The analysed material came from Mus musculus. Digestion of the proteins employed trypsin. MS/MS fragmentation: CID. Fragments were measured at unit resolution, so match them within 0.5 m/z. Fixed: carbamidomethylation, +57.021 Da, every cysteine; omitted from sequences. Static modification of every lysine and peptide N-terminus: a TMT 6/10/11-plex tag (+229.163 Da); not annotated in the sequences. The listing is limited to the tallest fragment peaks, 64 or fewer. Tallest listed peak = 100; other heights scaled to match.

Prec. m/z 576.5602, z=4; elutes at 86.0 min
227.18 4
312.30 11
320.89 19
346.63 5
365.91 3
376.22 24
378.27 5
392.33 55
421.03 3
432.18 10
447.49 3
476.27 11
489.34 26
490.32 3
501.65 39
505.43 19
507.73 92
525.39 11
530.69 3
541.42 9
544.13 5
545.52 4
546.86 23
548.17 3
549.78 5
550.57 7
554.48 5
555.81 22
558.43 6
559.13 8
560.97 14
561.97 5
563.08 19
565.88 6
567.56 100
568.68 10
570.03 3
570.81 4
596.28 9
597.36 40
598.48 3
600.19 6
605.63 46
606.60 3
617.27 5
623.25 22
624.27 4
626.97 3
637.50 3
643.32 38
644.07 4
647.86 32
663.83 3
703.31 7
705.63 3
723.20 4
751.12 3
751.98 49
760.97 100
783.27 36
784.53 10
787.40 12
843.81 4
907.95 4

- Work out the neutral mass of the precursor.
  2302.212 Da. Working: subtract the proton mass 1.00728 from the m/z, then multiply by 4.

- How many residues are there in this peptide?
  Number of residues: 13.

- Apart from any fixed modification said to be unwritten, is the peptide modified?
  No modification to report.

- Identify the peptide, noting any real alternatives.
  1. FVFCPETTDDEKK (0.99)

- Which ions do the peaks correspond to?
  * 376.22 = y1
* 489.34 = y4²⁺
* 597.36 = y6²⁺
* 647.86 = y7²⁺
* 760.97 = y9²⁺
* 507.73 = y9³⁺
* 560.97 = y10³⁺
* 643.32 = y12³⁺
* 476.27 = b2
* 623.25 = b3
* 312.30 = b3²⁺
* 783.27 = b4
* 392.33 = b4²⁺
* 505.43 = b6²⁺
* 555.81 = b7²⁺
* 663.83 = b9²⁺
* 432.18 = y7³⁺ or y3²⁺
* 546.86 = b7-H2O²⁺ or y5²⁺
* 624.27 = b3 M+1

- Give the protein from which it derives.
  Rab5 GDP/GTP exchange factor (Rabgef1, Q9JM13), residues 222 to 234.

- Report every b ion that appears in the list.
  b2, b3, b4, b6, b7 and b9.